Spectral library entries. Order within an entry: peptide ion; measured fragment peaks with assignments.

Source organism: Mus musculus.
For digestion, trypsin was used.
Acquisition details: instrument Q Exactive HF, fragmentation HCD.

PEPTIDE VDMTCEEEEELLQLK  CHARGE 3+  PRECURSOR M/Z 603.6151
102.055|100 [E immonium]  120.081|82  501.339|69 [y4]  159.091|62  147.113|57 [y1]
549.302|52  646.367|49  260.197|45 [y2]  499.299|41  129.102|41 [y1-H2O]
388.255|41 [y3]  743.466|39 [y6]  614.421|38 [y5]  872.502|37 [y7]  199.180|37
110.072|36  860.466|35  371.233|34 [y3-NH3]  136.076|34  130.087|33 [y1-NH3]
241.081|33  242.150|30  259.092|28  104.053|27 [M immonium]  979.482|27
187.107|26 [a2]  301.345|22  766.376|20  244.166|20  370.245|19 [y3-H2O]
215.103|19 [b2]  139.112|19  201.124|17  301.303|17  130.066|17
1067.485|16  618.368|16  355.235|15 [internal LLQ]  746.889|14  169.134|14
Match confidence: 0.99

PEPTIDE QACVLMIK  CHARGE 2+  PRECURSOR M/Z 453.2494
120.081|100  147.113|90 [y1]  556.351|81  129.102|67 [y1-H2O]  130.086|59 [y1-NH3]
619.367|59  732.450|55  492.303|52  260.196|49 [y2]  444.243|48 [precursor-H2O++]
173.128|47  618.364|46  155.081|45  497.254|44 [b5-H2O]  371.236|43
504.321|43 [y4]  216.471|37  371.571|31  199.071|30  175.089|29
628.288|29 [b6-H2O]  181.061|28  391.237|27 [y3]  507.825|27  173.092|26
547.839|25  706.400|24 [y6]  145.097|23  316.169|19 [internal CVL]  731.446|19
385.154|18 [b4-NH3]  227.066|17  201.123|17  357.160|16  104.053|16 [M immonium]
143.118|15  446.590|15  175.118|15  418.245|15  393.769|14
Match confidence: 0.99

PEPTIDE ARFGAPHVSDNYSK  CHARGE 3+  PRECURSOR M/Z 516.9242
503.273|100 [b5]  369.196|98 [b7++]  355.198|93  110.072|54 [H immonium]  217.254|52
136.076|51 [Y immonium]  576.780|50 [b11++]  129.102|49 [y1-H2O]  713.307|49 [y6]  147.113|47 [y1]
300.667|43 [b6++]  812.379|33 [y7]  130.087|32 [y1-NH3]  600.327|30 [b6]  234.145|27 [y2]
519.759|25 [b10++]  215.139|24  509.262|22  737.385|22 [b7]  187.144|21
508.771|18  462.248|18 [b9++]  511.253|18 [y4]  200.139|17  720.363|16 [b7-NH3]
418.733|15 [b8++]  475.279|15 [a5]  658.815|13 [b12++ isotope]  510.925|12 [precursor-H2O+++]  819.428|12 [b8-NH3]
301.308|12  644.315|11  658.311|10 [b12++]  101.072|10  317.110|10 [internal SDN]
562.784|10  370.707|10  216.135|10 [y2-H2O]  617.787|9  397.208|9 [y3]
Match confidence: 0.99